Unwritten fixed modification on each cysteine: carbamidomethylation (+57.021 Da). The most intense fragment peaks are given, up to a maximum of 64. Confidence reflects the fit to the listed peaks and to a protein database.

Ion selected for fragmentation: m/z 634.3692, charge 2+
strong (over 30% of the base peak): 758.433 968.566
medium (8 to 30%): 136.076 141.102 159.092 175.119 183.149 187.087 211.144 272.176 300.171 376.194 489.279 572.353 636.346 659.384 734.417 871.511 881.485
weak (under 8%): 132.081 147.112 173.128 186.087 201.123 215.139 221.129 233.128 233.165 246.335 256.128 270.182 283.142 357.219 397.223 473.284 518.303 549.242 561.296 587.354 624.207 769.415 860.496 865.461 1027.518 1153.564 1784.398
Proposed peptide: LWPLWVQGIR (0.99)
Calculated mass: 1266.7237 Da
Explained intensity: 59%
Bonds covered: 6 of 9
Source protein: alpha-1,6-mannosyl-glycoprotein 6-beta-N-acetylglucosaminyltransferase (NEMVEDRAFT_v1g201163, A7RRT3)
Residues: 213-222
Species: Nematostella vectensis
Precursor neutral mass: 1266.724 Da
Residues whose order the peaks leave open: L1-W2, Q7-I9
Interpreted peaks:
mz,ion
159.092,W immonium
175.119,y1
183.149,PL-CO internal
186.087,QG internal
211.144,PL internal
272.176,a2
300.171,b2
397.223,b3
473.284,y4
572.353,y5
758.433,y6
871.511,y7
968.566,y8

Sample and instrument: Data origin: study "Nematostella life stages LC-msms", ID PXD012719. The sample material stems from Nematostella vectensis. Digested with trypsin. Run on Q Exactive. Fragment peaks have been charge-reduced to 1+ wherever their charge could be determined.